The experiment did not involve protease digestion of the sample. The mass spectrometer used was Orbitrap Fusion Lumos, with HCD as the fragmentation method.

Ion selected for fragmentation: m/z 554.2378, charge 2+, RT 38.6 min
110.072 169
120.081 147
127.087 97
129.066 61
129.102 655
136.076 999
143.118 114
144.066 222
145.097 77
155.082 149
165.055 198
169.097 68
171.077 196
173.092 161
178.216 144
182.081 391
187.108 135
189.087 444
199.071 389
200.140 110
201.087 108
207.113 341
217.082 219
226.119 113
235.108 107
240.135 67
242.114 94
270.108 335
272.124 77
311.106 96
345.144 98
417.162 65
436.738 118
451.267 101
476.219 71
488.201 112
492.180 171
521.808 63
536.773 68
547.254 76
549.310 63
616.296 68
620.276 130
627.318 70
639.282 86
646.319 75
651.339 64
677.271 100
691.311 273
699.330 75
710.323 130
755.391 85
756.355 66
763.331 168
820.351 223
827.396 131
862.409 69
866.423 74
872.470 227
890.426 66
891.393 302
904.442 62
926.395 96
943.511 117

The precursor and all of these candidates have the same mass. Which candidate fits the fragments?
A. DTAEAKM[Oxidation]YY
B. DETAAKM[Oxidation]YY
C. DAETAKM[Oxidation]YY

Option A, DTAEAKM[Oxidation]YY.

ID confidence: 0.99
Fragment annotation: 136.08 immonium Y | 145.10 int TA-CO | 155.08 int TA-H2O | 173.09 int TA | 182.08 y1 | 189.09 a2 | 199.07 b2-H2O | 200.14 int AK | 201.09 int AE | 217.08 b2 | 270.11 b3-H2O | 272.12 int AEA | 311.11 int M[Oxidation]Y | 345.14 y2 | 417.16 b4 | 476.22 int EAKM[Oxidation] | 488.20 b5 | 492.18 y3 | 616.30 b6 | 620.28 y4 | 627.32 y5-CH4SO | 691.31 y5 | 699.33 b7-CH4SO | 756.36 y6-CH4SO | 763.33 b7 | 820.35 y6 | 827.40 y7-CH4SO | 891.39 y7 | 926.40 b8